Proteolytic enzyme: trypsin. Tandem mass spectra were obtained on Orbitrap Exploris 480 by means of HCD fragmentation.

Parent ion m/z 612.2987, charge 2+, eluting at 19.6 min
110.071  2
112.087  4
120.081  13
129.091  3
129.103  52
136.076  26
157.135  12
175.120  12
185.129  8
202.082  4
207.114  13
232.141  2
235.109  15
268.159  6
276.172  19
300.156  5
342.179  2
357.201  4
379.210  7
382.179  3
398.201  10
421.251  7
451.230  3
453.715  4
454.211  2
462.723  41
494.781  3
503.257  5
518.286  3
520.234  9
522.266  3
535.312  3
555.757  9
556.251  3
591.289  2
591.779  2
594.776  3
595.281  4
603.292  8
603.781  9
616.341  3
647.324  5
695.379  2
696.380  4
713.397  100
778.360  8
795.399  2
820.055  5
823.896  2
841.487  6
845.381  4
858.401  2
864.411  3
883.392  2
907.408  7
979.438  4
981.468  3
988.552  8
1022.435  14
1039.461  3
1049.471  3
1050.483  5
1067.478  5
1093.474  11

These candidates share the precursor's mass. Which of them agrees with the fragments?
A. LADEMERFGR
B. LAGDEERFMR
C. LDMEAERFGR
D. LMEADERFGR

Selected: A, LADEMERFGR.

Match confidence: high
Peak labels: y7++ = 462.723; y8-NH3 = 1022.435; immonium F = 120.081; a2 = 157.135; y1 = 175.120; y9-NH3 = 1093.474; y6++ = 398.201; y9++ = 555.757; y8++ = 520.234; precursor-NH3++ = 603.781; precursor-H2O++ = 603.292; b2 = 185.129; y7-NH3 = 907.408; y3 = 379.210; b3 = 300.156; y5-NH3 = 647.324; immonium R-NH3 = 112.087; y7-H2O++ = 453.715; b7 = 845.381; b9 = 1049.471; y4 = 535.312; y4-NH3 = 518.286; y8 = 1039.461; y7-NH3++ = 454.211; y2 = 232.141; y6 = 795.399